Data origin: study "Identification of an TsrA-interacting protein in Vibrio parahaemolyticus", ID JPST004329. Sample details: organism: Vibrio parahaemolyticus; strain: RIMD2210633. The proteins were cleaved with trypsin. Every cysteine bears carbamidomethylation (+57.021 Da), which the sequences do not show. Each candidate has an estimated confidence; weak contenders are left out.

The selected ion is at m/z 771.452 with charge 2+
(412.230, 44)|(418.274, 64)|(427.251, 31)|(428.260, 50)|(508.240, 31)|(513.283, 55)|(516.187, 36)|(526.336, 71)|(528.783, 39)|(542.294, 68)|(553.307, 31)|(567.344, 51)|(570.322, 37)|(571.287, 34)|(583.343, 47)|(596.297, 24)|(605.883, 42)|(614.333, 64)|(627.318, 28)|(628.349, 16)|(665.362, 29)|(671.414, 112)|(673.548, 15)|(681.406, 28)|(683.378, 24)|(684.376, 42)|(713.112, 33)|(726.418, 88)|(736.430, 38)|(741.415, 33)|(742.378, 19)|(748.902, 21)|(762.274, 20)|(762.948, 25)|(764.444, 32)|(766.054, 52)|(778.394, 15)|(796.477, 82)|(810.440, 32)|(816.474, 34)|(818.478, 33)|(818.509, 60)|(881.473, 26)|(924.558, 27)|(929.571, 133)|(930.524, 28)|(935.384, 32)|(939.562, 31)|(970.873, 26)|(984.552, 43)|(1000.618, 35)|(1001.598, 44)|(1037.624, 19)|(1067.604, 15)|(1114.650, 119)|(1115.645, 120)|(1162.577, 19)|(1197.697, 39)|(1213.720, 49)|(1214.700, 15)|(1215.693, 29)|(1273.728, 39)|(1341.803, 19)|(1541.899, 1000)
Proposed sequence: AEKVNALEAVVIASK [about even]; alternatively AEKVNALEAVVLASK [about even]
These differ only by I and L, which have the same mass.
Observed mass: 1540.889 Da
Interpreted peaks under the best match: [(418.274, "y4"), (513.283, "b10^2"), (542.294, "b5"), (596.297, "b6-NH3"), (671.414, "y13^2"), (726.418, "b7"), (762.948, "precursor-NH3^2"), (816.474, "y8"), (929.571, "y9"), (1000.618, "y10"), (1114.650, "y11"), (1115.645, "y11+i"), (1213.720, "y12"), (1341.803, "y13"), (1541.899, "precursor")]